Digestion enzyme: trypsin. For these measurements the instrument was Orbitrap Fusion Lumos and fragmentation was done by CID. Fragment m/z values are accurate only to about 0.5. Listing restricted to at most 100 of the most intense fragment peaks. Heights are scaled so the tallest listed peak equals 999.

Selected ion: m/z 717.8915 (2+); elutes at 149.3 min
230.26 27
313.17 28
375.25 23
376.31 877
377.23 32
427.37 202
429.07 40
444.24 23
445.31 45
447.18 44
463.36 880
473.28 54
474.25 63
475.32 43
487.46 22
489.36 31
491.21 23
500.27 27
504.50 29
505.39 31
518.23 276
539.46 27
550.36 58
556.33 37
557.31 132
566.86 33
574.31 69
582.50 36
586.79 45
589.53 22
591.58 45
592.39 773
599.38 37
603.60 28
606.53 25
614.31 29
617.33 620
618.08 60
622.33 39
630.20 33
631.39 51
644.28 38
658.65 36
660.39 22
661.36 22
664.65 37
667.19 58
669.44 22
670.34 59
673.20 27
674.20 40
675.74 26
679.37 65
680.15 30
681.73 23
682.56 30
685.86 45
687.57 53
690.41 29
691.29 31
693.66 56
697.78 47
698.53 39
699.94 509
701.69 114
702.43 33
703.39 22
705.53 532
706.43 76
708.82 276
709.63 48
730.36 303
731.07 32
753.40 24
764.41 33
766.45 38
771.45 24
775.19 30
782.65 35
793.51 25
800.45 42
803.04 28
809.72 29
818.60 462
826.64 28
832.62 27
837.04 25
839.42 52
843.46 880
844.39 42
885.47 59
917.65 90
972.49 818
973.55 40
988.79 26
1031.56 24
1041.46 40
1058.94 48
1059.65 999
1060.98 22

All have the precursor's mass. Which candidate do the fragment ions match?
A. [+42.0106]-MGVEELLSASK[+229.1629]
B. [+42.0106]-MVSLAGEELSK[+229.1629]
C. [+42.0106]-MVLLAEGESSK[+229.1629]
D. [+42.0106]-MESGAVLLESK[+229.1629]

The peptide is [+42.0106]-MESGAVLLESK[+229.1629] (D).

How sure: 99%
Labelled peaks: 376.31: y1 | 463.36: y2 | 592.39: y3 | 705.53: y4 | 818.60: y5 | 917.65: y6 | 447.18: b4 | 518.23: b5 | 617.33: b6 | 730.36: b7 | 843.46: b8 | 972.49: b9 | 1059.65: b10 | 445.31: y2-H2O | 500.27: b5-H2O | 599.38: b6-H2O | 708.82: prec-H2O++ | 377.23: y1 isotope | 706.43: y4 isotope | 844.39: b8 isotope | 973.55: b9 isotope